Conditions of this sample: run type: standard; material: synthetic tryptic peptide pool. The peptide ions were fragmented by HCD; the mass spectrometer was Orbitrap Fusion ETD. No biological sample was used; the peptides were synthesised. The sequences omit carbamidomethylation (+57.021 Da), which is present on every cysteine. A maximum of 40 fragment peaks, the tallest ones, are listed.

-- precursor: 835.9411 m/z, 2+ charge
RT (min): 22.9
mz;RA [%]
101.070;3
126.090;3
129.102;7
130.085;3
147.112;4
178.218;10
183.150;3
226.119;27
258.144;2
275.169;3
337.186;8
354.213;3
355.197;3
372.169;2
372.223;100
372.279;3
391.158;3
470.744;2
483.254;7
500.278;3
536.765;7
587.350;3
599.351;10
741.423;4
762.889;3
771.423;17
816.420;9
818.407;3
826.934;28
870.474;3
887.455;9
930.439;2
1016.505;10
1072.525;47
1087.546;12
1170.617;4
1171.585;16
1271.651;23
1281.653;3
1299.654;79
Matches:
  EVRSLGVESDVQPQK (almost certain, 99%)
Mods: none
Formula: C70H119N21O26
Mass error: +2.5 ppm
Matched intensity: 83%
Cleavages seen: 8 of 14
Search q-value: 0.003
Order not shown by the fragments: V2-V7, S9-D10
Marked peaks: 101.070 = imm. Q; 129.102 = y1-H2O; 130.085 = y1-NH3; 147.112 = y1; 226.119 = int(QP); 258.144 = y2-NH3; 275.169 = y2; 354.213 = y3-H2O; 355.197 = y3-NH3; 372.223 = y3; 470.744 = b9-NH3++; 483.254 = y4-NH3; 500.278 = y4; 536.765 = b10++; 599.351 = y5; 741.423 = b7; 762.889 = b14++; 771.423 = y14++; 826.934 = p-H2O++; 870.474 = b8; 930.439 = y8; 1072.525 = b10; 1171.585 = b11; 1271.651 = a12; 1281.653 = b12-H2O; 1299.654 = b12